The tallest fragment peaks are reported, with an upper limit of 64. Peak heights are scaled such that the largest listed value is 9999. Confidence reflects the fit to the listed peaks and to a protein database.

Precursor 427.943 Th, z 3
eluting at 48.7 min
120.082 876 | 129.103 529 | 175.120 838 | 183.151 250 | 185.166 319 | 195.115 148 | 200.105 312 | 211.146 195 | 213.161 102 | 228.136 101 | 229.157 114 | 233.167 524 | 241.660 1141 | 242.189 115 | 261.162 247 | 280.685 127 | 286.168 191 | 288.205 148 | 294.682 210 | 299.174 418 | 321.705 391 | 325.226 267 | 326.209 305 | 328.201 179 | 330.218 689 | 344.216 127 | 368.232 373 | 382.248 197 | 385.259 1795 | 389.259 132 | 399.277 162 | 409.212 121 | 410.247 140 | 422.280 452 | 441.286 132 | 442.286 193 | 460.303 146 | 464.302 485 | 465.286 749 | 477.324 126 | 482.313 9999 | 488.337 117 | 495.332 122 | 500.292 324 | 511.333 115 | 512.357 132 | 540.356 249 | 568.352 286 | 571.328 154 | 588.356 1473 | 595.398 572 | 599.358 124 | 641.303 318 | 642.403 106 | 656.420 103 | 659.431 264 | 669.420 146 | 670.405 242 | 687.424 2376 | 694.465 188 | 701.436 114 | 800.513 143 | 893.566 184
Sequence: FLKAQVLPPLR
Certainty: 99%
Modified residues: none
Monoisotopic mass: 1280.7969 Da
Backbone bonds with an ion: 8 of 10
Protein: Chaperone Ric-8A (RIC8A, Q9NPQ8)
Observed mass: 1280.807 Da
Residues the ladder does not order: F1-L2, A4-Q5
Ion assignments:
y4	482.313
b6	687.424
y3	385.259
b5	588.356
y4^2	241.660
imm F	120.082
y1	175.120
y4-NH3	465.286
y5	595.398
a2	233.167
y4-H2O	464.302
int. AQV	299.174
y3-NH3	368.232
int. VL-CO	185.166
int. AQ	200.105
a6	659.431
int. LP-CO	183.151
b2	261.162
b6-NH3	670.405
b5^2	294.682
int. LP	211.146
b4-H2O	442.286
b5-NH3^2	286.168
y6	694.465
y8	893.566
int. KAQ	328.201
b5-NH3	571.328
y2	288.205
int. PP	195.115
b6-H2O	669.420
b7	800.513
b3	389.259
int. LKAQ	441.286
b6^2	344.216
y9^2	511.333
int. LK	242.189
int. VL	213.161
int. QV	228.136

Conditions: Organism of origin: Homo sapiens. The proteins underwent trypsin digestion. Fragmentation was carried out by HCD.